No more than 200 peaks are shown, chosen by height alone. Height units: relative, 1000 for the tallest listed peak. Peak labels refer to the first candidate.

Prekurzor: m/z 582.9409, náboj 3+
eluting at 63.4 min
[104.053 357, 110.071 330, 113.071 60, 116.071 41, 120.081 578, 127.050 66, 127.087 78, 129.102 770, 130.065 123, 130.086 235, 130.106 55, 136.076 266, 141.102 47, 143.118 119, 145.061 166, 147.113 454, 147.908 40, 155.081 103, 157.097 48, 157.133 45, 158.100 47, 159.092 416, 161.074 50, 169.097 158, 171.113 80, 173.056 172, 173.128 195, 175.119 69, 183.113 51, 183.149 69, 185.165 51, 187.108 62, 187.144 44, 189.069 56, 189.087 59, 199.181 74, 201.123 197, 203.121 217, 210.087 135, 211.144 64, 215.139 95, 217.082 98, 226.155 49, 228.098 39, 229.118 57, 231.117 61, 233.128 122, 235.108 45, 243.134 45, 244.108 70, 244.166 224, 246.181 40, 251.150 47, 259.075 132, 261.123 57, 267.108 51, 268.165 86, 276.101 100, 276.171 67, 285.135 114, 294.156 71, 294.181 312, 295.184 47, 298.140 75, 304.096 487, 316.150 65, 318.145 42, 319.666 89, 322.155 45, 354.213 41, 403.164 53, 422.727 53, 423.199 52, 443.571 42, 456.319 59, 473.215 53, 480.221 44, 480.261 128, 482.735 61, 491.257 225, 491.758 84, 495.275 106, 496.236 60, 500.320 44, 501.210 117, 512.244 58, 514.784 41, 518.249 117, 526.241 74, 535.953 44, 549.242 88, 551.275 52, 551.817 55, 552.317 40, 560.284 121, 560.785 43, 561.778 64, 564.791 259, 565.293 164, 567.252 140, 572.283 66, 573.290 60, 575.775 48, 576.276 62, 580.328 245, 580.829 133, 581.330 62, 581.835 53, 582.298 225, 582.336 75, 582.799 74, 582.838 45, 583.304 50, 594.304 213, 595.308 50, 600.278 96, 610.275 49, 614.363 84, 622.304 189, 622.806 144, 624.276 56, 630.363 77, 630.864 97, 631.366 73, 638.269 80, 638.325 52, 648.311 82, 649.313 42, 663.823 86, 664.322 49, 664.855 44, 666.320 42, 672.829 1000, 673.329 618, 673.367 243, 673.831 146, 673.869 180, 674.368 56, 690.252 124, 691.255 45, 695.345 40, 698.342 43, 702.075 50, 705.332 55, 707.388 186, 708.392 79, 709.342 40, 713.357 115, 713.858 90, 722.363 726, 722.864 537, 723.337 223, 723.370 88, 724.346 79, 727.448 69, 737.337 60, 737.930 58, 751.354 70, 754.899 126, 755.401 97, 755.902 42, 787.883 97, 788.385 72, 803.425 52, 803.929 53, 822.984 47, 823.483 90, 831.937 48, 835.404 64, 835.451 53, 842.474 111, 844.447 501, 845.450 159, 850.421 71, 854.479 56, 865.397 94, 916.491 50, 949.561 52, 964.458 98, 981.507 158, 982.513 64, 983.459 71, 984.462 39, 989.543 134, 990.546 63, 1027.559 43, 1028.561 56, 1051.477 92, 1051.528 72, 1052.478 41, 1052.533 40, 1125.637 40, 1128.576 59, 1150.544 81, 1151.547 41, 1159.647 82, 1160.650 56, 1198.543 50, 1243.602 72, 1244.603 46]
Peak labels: y_1+ = 147.113; y_2+ = 294.181; y_3+ = 480.261; y_4+ = 594.304; y_5+ = 707.388; y_6+ = 844.447; y_6++ = 422.727; y_7+ = 981.507; y_7++ = 491.257; y_8+ = 1128.576; y_8++ = 564.791; y_9+ = 1243.602; y_9++ = 622.304; y_10++ = 672.829; y_11++ = 722.363; y_12++ = 787.883; b_2+ = 173.056; b_3+ = 304.096; b_4+ = 403.164; y_1-H2O+ = 129.102; y_1-NH3+ = 130.086; y_2-H2O+ = 276.171; y_10-H2O++ = 663.823; y_11-H2O++ = 713.357; a_2+ = 145.061; a_3+ = 276.101; int(GM-CO) = 161.074; int(VT-CO) = 173.128; int(VT-H2O) = 183.113; int(GM) = 189.069; int(TD-CO) = 189.087; int(VT) = 201.123; int(MV-CO) = 203.121; int(TD) = 217.082; int(MV) = 231.117; int(HL) = 251.150; int(FH) = 285.135; int(VTD-H2O) = 298.140; int(VTD) = 316.150; int(TDFH) = 501.210; int(HLNW) = 551.275; imm(M) = 104.053; imm(H) = 110.071; imm(F) = 120.081; imm(W) = 159.092; y_1-H2O+ 13C = 130.106; y_2+ 13C = 295.184; y_7++ 13C = 491.758; y_8++ 13C = 565.293; y_4+ 13C = 595.308; y_9++ 13C = 622.806; y_10-H2O++ 13C = 664.322; y_10++ 13C = 673.329; y_10++ 13C2 = 673.831; y_5+ 13C = 708.392; y_11-H2O++ 13C = 713.858; y_11++ 13C = 722.864; y_11++ 13C2 = 723.370; y_12++ 13C = 788.385; y_6+ 13C = 845.450; y_7+ 13C = 982.513; y_9+ 13C = 1244.603
Possible identities: {"DGMVTDFHHLNWFK": 0.99}
Modifications: none
Molecular formula: C81H111N21O21S
Theoretical neutral mass: 1745.7984 Da
Mass error: +1.4 ppm
Bond coverage: 12 of 13
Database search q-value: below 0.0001

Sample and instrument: Organisms in this study: Sulfurospirillum multivorans and Sulfurospirillum cavolei NBRC 109482. Sample conditions: material: cells; extract: crude extract, short SDS gel cleanup. Digestion protease: trypsin. Run on Orbitrap Fusion, fragmented with HCD.